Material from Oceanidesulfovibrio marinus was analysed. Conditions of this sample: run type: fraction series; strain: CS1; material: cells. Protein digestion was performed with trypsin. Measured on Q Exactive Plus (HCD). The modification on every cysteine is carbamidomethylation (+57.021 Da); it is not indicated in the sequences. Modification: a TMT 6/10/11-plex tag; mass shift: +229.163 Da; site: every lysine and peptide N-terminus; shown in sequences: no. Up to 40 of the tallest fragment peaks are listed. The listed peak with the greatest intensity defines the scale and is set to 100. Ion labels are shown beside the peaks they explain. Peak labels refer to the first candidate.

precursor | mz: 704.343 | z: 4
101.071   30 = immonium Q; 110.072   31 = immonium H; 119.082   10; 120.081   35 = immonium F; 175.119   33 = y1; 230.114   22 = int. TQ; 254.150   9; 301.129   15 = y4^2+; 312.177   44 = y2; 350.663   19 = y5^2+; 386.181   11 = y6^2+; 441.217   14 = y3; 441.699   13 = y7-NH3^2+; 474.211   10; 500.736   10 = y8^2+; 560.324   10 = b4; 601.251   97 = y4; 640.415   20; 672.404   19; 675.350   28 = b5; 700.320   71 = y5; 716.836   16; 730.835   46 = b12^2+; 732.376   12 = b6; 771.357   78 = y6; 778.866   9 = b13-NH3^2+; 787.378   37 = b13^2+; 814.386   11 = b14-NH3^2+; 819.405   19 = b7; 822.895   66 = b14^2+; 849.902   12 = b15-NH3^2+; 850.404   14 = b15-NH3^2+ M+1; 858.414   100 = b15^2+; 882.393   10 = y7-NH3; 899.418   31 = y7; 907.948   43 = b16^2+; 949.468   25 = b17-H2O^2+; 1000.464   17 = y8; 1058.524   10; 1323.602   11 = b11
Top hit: GVSSN[Deamidated]GSFNENHIAAVTQAVCEHR - confident, 98%
Mods: deamidation on N5
Molecular formula: C114[13C]4H185N36[15N]O41S
Cleavages seen: 17 of 23
Measured neutral mass: 2813.343 Da